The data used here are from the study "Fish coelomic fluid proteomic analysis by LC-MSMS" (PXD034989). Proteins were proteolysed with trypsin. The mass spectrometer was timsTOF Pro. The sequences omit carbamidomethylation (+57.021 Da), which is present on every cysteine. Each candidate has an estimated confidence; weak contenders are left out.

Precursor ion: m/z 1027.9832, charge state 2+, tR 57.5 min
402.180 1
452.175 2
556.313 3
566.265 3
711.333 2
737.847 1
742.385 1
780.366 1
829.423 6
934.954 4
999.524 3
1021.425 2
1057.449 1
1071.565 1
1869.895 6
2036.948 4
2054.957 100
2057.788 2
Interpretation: EGPGEIQCNAGLSWSPQPK
Estimated probability: 0.90
Modifications: only the fixed ones
Molecular formula: C88H135N25O30S
Precursor mass error: -0.4 ppm
Explained intensity: 83%
Bond coverage: 6 of 18
Order not fixed by the main ion series: E1-G2, P3-Q7, C8-A10, G11-L12, S15-K19
What each peak is:
y_5: 556.313
y_6 +W: 742.385
y_7 +S: 829.423
y_9 +GL: 999.524
y_17++: 934.954
b_7: 711.333
b_5-H2O: 452.175
p: 2054.957